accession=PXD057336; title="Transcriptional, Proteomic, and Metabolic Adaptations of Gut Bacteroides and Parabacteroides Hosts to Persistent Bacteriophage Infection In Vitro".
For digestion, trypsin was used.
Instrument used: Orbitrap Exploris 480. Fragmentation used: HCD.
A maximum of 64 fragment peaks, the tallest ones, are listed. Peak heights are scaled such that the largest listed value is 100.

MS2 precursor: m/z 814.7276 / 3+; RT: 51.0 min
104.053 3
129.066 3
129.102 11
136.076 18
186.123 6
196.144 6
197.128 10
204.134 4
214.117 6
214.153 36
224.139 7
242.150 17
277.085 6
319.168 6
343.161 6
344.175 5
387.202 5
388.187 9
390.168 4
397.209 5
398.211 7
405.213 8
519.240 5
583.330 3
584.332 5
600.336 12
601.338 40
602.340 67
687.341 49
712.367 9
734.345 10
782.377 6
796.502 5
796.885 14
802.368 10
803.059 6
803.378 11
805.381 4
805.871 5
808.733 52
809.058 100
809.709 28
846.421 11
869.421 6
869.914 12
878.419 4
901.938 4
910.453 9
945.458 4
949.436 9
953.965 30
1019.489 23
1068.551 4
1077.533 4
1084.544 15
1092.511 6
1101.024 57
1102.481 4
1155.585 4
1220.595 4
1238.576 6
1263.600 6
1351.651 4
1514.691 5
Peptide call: QIYMSQVSNKGEKFDPAAESGR
How sure: very strong, 99%
Modifications: none; Formula: C104H164N30O36S; Intensity explained: 56%; Bond coverage: 11 of 21; Precursor neutral mass: 2441.161 Da
Interpreted peaks:
104.053 3 Imm-M
129.066 3 unassigned
129.102 11 unassigned
136.076 18 Imm-Y
186.123 6 internal KG
196.144 6 unassigned
197.128 10 unassigned
204.134 4 unassigned
214.117 6 unassigned
214.153 36 a2
224.139 7 b2-H2O
242.150 17 b2
277.085 6 unassigned
319.168 6 unassigned
343.161 6 unassigned
344.175 5 y7++
387.202 5 b3-H2O
388.187 9 b3-NH3
390.168 4 unassigned
397.209 5 unassigned
398.211 7 unassigned
405.213 8 b3
519.240 5 unassigned
583.330 3 unassigned
584.332 5 unassigned
600.336 12 unassigned
601.338 40 unassigned
602.340 67 unassigned
687.341 49 y7
712.367 9 unassigned
734.345 10 y20+++
782.377 6 unassigned
796.502 5 unassigned
796.885 14 y15++
802.368 10 y8
803.059 6 unassigned
803.378 11 unassigned
805.381 4 unassigned
805.871 5 unassigned
808.733 52 unassigned
809.058 100 parent-NH3+++
809.709 28 unassigned
846.421 11 y16++
869.421 6 b15-H2O++
869.914 12 b15-NH3++
878.419 4 b15++
901.938 4 y17-NH3++
910.453 9 y17++
945.458 4 y18-NH3++
949.436 9 y9
953.965 30 y18++
1019.489 23 y19++
1068.551 4 unassigned
1077.533 4 y10
1084.544 15 unassigned
1092.511 6 y20-NH3++
1101.024 57 y20++
1102.481 4 unassigned
1155.585 4 unassigned
1220.595 4 unassigned
1238.576 6 unassigned
1263.600 6 y12
1351.651 4 unassigned
1514.691 5 unassigned